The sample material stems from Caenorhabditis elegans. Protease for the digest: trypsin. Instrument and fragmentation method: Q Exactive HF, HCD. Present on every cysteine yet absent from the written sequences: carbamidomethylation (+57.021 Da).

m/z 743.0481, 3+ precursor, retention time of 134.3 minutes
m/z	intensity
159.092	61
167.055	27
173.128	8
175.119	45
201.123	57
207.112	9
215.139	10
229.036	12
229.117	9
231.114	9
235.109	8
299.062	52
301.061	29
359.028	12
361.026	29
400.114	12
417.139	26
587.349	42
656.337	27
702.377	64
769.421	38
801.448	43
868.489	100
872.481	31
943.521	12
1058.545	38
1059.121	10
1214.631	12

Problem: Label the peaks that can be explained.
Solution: {"175.119": "y(1)+", "587.349": "y(5)+", "702.377": "y(6)+", "801.448": "y(7)+", "872.481": "y(8)+", "943.521": "y(9)+", "1058.545": "y(10)+", "656.337": "b(7)+", "769.421": "b(8)+", "868.489": "b(9)+", "201.123": "int LD-CO", "229.117": "int LD", "417.139": "int WDD", "159.092": "imm W"}

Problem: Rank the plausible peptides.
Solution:
#1 KGAAAQEIVWDDAAVDALLDR | 0.99

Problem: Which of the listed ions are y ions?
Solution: y1, y5, y6, y7, y8, y9 and y10.

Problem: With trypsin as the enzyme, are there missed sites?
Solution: 1 in total, after K1.

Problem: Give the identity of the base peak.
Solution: m/z 868.489 is b(9)+: the first 9 residues (KGAAAQEIV), charge 1+.

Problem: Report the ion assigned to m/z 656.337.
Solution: m/z 656.337 represents b(7)+, namely the first 7 residues (KGAAAQE), charge 1+.